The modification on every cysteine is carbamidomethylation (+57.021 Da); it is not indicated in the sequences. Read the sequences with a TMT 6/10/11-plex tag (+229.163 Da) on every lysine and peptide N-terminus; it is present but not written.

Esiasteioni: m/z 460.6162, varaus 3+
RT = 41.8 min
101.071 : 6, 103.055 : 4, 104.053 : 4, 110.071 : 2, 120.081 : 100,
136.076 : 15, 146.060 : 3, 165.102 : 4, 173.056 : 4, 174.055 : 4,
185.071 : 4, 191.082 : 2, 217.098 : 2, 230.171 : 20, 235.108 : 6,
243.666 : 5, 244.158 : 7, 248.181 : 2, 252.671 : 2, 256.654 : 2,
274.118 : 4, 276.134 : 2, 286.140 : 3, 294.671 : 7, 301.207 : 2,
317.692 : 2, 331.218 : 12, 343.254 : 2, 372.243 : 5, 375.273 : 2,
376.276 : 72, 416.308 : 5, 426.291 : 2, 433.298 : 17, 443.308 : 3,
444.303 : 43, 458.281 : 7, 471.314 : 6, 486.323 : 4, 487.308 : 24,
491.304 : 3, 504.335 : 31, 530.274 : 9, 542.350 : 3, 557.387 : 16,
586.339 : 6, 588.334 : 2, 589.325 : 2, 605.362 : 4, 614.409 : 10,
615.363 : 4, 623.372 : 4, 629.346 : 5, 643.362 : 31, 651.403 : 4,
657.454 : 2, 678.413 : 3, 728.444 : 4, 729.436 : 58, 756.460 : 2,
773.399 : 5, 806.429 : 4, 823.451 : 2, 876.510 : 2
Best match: TIIGDFQK (confidence 0.99)
PTMs: only the fixed ones
Elemental formula: C58[13C]8H108N12[15N]2O17
Monoisotopic mass: 1378.8226 Da
Backbone bonds with an ion: 7 of 7
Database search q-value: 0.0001
Residues the ladder does not order: none
Peak assignments: 120.081 (imm(F)), 376.276 (y1), 729.436 (b5), 444.303 (b2), 504.335 (y2), 487.308 (y2-NH3), 230.171 (whole tag), 557.387 (b3), 331.218 (b1), 614.409 (b4), 244.158 (y2-NH3++), 101.071 (imm(Q)), 416.308 (a2), 806.429 (y5-NH3), 651.403 (y3), 486.323 (y2-H2O), 173.056 (GD internal), 286.140 (IGD internal), 276.134 (FQ internal), 317.692 (y3-NH3++), 252.671 (y2++), 426.291 (b2-H2O), 823.451 (y5), 876.510 (b6)

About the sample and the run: Organism of origin: Rattus norvegicus. Enzyme: trypsin. Data were collected with HCD fragmentation on Q Exactive HF.